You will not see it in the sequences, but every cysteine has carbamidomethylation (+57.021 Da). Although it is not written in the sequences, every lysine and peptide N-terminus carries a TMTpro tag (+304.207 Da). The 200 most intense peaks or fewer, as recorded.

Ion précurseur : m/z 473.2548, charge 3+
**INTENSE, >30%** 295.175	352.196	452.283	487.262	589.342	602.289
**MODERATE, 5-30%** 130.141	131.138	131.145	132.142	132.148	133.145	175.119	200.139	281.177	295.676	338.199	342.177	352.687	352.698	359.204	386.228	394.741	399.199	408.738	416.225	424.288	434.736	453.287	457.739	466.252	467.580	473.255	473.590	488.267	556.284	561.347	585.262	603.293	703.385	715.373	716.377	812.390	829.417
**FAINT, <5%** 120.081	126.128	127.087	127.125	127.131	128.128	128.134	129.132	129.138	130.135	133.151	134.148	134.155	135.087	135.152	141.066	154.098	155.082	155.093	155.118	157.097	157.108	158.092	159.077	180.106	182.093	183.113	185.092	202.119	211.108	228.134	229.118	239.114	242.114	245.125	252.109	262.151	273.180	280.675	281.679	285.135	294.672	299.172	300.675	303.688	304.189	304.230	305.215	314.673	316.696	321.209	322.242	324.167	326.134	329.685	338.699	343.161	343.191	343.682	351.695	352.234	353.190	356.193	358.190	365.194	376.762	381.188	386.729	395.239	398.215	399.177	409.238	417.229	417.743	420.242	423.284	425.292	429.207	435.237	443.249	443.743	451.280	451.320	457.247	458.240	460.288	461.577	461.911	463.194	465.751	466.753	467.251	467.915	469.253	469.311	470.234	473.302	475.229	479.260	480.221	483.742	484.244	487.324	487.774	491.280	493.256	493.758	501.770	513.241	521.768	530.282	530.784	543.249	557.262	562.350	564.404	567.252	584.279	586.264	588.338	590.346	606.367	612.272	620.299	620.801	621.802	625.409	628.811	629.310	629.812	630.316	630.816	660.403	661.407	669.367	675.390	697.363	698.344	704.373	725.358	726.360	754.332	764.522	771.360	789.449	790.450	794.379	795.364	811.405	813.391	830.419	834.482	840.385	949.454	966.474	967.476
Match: FHNLN(+0.98)AGPSR (firm)
Chemical formula: C56[13C]7H97N17[15N]2O18; Explained intensity: 82%; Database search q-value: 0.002; Protein match: Glycerol-3-phosphate dehydrogenase, mitochondrial (Gpd2, Q64521)
Ion assignments: F immonium = 120.081, reporter = 126.128, int(GP-CO) = 127.087, reporter = 127.125, reporter = 127.131, reporter = 128.128, reporter = 128.134, reporter = 129.132, reporter = 129.138, reporter = 130.135, reporter = 130.141, reporter = 131.138, reporter = 131.145, reporter = 132.142, reporter = 132.148, reporter = 133.145, reporter = 133.151, reporter = 134.148, reporter = 134.155, reporter = 135.152, int(GP) = 155.082, int(PS-CO) = 157.097, y1-H2O = 157.108, y1-NH3 = 158.092, y1 = 175.119, y3++ = 180.106, int(PS) = 185.092, int(NL-CO) = 200.139, int(NL) = 228.134, int(LN(+0.98)) = 229.118, int(GPS) = 242.114, y2-NH3 = 245.125, int(HN) = 252.109, y2 = 262.151, b2++ = 295.175, b2++ isotope = 295.676, tag ion = 305.215, y3-NH3 = 342.177, int(NLN(+0.98)) = 343.161, b3-H2O++ = 343.191, b3-NH3++ = 343.682, b3++ = 352.196, b3++ isotope = 352.698, y7++ = 358.190, y3 = 359.204, int(HNL) = 365.194, y4-H2O = 398.215, y4-NH3 = 399.199, b4++ = 408.738, b4++ isotope = 409.238, y4 = 416.225, y4 isotope = 417.229, a1 = 424.288, a1 isotope = 425.292, b1 = 452.283, b1 isotope = 453.287, b5-H2O++ = 457.247, b5-NH3++ = 457.739, b5-NH3++ isotope = 458.240, b5++ = 466.252, b5++ isotope = 466.753, b5++ 2nd isotope = 467.251, parent-NH3+++ = 467.580, parent-NH3+++ isotope = 467.915, y5-H2O = 469.253, y5-NH3 = 470.234, parent+++ = 473.255, parent+++ isotope = 473.590, y9-NH3++ = 475.229, int(HNLN(+0.98)) = 480.221, y9++ = 483.742, y9++ isotope = 484.244, y5 = 487.262, y5 isotope = 488.267, b6-NH3++ = 493.256, b6-NH3++ isotope = 493.758, b6++ = 501.770, b7-NH3++ = 521.768, b7++ = 530.282, b7++ isotope = 530.784, a2 = 561.347, a2 isotope = 562.350, y6-H2O = 584.279, y6-NH3 = 585.262, y6-NH3 isotope = 586.264, b2 = 589.342, b2 isotope = 590.346, y6 = 602.289, y6 isotope = 603.293, a3 = 675.390, y7-H2O = 697.363, y7-NH3 = 698.344, b3 = 703.385, y7 = 715.373, y7 isotope = 716.377, y8-H2O = 811.405, y8-NH3 = 812.390, y8-NH3 isotope = 813.391, y8 = 829.417, y8 isotope = 830.419, y9-NH3 = 949.454, y9 = 966.474, y9 isotope = 967.476

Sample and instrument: Species: Mus musculus. Sample details: extract: streptavidin-enriched biotinylated proteins; fraction: fraction 6. Enzyme used for proteolysis: trypsin. Method used for fragmentation: HCD.